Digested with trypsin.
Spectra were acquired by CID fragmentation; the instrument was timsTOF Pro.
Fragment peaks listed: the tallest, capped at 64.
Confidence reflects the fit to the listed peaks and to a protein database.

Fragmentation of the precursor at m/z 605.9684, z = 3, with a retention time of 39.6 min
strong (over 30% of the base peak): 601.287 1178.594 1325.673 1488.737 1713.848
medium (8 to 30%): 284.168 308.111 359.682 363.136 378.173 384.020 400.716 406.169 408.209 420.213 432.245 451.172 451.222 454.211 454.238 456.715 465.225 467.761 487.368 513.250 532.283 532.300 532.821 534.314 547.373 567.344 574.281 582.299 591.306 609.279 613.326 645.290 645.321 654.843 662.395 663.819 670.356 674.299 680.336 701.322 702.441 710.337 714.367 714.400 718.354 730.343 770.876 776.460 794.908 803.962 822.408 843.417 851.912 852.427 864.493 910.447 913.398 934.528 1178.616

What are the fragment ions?
internal DVY 378.173 | y8(2+) 432.245 | y9(2+) 467.761 | y10(2+) 532.283 | y4 534.314 | y5 662.395 | y7 776.460 | y15-17(2+) 843.417 | y15(2+) 851.912 | y9 934.528 | y11 1178.594 | y12 1325.673 | y13 1488.737

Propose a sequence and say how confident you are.
IDVYFN(+0.98)EASGGKYVPR [99%]

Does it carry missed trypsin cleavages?
1, after K12.

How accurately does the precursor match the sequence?
The mass error is -0.3 ppm, as the calculated m/z is 605.9686.